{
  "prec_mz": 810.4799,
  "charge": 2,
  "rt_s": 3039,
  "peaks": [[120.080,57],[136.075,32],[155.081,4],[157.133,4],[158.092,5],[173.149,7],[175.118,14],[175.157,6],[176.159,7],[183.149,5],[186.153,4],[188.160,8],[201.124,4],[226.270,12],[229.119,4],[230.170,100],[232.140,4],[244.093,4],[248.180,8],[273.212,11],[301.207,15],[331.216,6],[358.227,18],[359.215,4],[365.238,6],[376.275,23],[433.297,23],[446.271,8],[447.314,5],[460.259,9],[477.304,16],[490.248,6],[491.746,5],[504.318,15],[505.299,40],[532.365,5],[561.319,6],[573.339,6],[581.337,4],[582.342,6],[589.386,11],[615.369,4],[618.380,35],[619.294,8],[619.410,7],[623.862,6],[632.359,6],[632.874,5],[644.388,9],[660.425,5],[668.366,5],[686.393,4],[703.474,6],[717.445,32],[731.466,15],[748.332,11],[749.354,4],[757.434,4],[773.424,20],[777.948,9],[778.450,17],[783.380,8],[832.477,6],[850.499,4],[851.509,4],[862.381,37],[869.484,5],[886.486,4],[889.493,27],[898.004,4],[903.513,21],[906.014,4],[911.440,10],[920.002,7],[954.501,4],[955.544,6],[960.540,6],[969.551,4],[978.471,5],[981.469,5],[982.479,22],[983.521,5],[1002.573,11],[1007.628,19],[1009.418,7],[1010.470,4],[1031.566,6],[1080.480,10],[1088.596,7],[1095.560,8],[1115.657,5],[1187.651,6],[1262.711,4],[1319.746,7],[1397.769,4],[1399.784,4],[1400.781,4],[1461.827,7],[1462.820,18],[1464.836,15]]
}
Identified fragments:
y1: 376.275
y2: 433.297
y3: 532.365
y4: 589.386
y5: 660.425
y6: 717.445
y7: 832.477
y8: 889.493
y9: 1002.573
y10: 1115.657
y11: 1262.711
y12: 1319.746
b1: 301.207
b2: 358.227
b3: 505.299
b4: 618.380
b5: 731.466
b7: 903.513
b8: 960.540
b9: 1031.566
b10: 1088.596
b11: 1187.651
a1: 273.212
a3: 477.304
a5: 703.474
internal DGA: 244.093
immonium F: 120.080
tag ion: 230.170
Leading candidate: (+229.16)-AGFLIGDGAGVGK(+229.16) (99%)
Modified residues: a TMT 6/10/11-plex tag on the N-terminus and a TMT 6/10/11-plex tag on K13
Molecular formula: C68[13C]8H124N16[15N]2O20
Monoisotopic mass: 1618.9448 Da
Error: +0.3 ppm
Share of listed intensity explained: 48%

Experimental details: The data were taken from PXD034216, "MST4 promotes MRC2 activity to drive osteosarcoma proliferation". The sample material stems from Homo sapiens. Sample conditions: strain: SaOS-2; material: osteosarcoma cells; tmt mix: MST4 overexpression and empty vector control, three replicates each. Proteins were proteolysed with trypsin. The spectra come from Orbitrap Fusion, and fragmentation was by HCD.